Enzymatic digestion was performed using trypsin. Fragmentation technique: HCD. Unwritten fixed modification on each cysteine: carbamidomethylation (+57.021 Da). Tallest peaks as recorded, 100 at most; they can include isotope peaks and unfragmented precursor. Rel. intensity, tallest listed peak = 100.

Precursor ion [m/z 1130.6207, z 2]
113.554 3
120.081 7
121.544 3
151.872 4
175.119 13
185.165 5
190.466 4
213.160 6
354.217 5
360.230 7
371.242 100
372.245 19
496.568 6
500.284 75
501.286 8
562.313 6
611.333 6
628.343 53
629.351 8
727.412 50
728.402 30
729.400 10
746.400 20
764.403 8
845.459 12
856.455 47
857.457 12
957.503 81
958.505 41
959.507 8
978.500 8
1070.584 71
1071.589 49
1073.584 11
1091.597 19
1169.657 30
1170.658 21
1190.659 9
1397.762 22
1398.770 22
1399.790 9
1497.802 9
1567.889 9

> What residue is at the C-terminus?
That is arginine (R).

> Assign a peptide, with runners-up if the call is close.
#1 VLFMTTAVDLVITEVQEPVR, 99%

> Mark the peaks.
175.119 is y1+, 371.242 is y3+, 500.284 is y4+, 628.343 is y5+, 727.412 is y6+, 856.455 is y7+, 957.503 is y8+, 1070.584 is y9+, 1169.657 is y10+, 1397.762 is y12+, 213.160 is b2+, 360.230 is b3+, 764.403 is b7+, 978.500 is b9+, 1190.659 is b11+, 354.217 is y3-NH3+, 746.400 is b7-H2O+, 845.459 is b8-H2O+, 185.165 is a2+, 120.081 is imm. F, 372.245 is y3+ 13C, 501.286 is y4+ 13C, 629.351 is y5+ 13C, 857.457 is y7+ 13C, 958.505 is y8+ 13C, 959.507 is y8+ 13C2, 1071.589 is y9+ 13C, 1170.658 is y10+ 13C, 1398.770 is y12+ 13C

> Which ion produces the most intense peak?
m/z 371.242 is due to y3+, that is, the last 3 residues (PVR), charge 1+.

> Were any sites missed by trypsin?
No.